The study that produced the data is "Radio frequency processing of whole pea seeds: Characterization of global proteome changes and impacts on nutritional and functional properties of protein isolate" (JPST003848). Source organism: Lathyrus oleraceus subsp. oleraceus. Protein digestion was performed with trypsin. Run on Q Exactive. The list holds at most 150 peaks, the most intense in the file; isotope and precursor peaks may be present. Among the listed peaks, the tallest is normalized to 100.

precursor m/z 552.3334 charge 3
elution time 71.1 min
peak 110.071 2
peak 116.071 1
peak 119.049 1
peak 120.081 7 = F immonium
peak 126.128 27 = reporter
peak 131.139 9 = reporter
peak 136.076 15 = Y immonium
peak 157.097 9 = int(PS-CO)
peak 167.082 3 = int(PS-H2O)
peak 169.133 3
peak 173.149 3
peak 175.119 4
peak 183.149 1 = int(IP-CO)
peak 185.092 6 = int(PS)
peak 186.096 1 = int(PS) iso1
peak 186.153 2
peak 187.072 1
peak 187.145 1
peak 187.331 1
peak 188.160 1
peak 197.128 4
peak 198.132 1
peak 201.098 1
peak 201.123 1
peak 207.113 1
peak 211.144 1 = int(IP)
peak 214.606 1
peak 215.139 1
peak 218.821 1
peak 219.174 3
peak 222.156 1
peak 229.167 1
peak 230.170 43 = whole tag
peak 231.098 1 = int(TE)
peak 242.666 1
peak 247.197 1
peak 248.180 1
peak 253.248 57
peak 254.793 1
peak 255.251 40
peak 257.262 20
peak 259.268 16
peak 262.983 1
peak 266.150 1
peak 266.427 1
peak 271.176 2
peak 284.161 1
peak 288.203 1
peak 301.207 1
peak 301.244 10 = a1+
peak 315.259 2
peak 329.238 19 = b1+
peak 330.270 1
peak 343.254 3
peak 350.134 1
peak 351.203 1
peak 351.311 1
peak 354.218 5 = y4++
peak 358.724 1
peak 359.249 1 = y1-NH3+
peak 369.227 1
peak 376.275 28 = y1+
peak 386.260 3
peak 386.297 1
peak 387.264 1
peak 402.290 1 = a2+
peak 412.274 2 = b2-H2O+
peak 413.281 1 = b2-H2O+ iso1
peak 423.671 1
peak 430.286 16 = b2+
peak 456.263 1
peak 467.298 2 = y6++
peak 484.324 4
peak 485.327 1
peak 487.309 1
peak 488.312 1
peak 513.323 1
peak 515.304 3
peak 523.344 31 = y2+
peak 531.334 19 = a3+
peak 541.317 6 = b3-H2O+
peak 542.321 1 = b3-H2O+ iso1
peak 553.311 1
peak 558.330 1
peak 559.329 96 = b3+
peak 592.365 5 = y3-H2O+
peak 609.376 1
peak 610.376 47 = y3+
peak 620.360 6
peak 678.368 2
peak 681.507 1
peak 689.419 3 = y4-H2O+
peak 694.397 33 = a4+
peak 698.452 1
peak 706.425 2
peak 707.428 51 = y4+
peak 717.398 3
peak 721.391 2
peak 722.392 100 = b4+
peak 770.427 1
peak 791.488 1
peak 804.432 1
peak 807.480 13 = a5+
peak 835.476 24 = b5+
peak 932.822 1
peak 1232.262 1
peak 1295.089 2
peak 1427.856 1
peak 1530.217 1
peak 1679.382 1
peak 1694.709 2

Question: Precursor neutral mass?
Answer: A neutral mass of 1653.978 Da follows from (m/z − 1.00728) × 3.

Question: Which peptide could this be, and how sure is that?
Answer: (tmt)-VTEYIIPSFK(tmt)
Confidence in the match: 0.99

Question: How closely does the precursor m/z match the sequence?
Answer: Calc. m/z 552.3322, error +2.2 ppm.